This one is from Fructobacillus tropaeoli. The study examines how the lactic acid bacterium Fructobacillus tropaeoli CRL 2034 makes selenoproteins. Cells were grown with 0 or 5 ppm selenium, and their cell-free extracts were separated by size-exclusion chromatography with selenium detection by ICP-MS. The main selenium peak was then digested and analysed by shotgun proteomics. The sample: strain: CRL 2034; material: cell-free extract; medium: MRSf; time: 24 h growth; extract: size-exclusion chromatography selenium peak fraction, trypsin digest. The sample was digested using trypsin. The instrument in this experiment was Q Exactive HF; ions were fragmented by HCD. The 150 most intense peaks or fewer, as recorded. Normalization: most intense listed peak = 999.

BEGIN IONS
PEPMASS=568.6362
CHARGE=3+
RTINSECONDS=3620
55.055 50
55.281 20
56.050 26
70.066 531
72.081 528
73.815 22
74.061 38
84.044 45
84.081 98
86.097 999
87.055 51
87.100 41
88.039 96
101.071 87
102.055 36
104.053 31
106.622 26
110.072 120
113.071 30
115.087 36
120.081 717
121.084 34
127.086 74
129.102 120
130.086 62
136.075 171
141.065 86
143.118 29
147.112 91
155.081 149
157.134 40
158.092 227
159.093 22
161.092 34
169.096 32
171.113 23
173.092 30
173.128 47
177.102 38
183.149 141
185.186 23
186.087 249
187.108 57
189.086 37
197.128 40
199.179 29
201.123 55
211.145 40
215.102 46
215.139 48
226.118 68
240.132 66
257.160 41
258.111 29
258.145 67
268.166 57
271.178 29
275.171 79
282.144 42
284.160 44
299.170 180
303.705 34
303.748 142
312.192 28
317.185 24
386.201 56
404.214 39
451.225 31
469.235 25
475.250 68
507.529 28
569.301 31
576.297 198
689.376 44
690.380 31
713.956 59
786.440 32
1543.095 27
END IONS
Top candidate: NAITSLGGFGPITAEQK (0.99)
Elemental formula: C75H122N20O25
Monoisotopic mass: 1702.8890 Da
Explained intensity: 71%
Backbone bonds with an ion: 9 of 16
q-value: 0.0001
Protein match: DUF1542 domain-containing protein (FTRO_0010680, A0A3F3GW66)
Protein positions: 70-86
Taxon: Fructobacillus tropaeoli
Neutral mass: 1702.887 Da
Order not fixed by the main ion series: N1-A2, T4-G10
Fragment ions: 147.112: y1 | 74.061: y1(2+) | 275.171: y2 | 404.214: y3 | 475.250: y4 | 576.297: y5 | 689.376: y6 | 786.440: y7 | 186.087: b2 | 299.170: b3 | 129.102: y1-18 | 130.086: y1-17 | 257.160: y2-18 | 258.145: y2-17 | 386.201: y3-18 | 282.144: b3-17 | 469.235: b5-18 | 87.055: a1 | 158.092: a2 | 271.178: a3 | 127.086: int(GP-28) | 143.118: int(LG-28) | 155.081: int(GP) | 161.092: int(TS-28) | 171.113: int(LG) | 173.092: int(TA) | 173.128: int(SL-28) | 183.149: int(PI-28) | 189.086: int(TS) | 197.128: int(IT-18) | 201.123: int(SL) | 211.145: int(PI) | 215.139: int(IT) | 268.166: int(GPI) | 312.192: int(PIT) | 70.066: immonium P | 84.044: immonium E-18 | 84.081: immonium K-17 | 86.097: immonium L/I | 101.071: immonium Q | 102.055: immonium E | 120.081: immonium F | 87.100: immonium L/I+i | 121.084: immonium F+i | 690.380: y6+i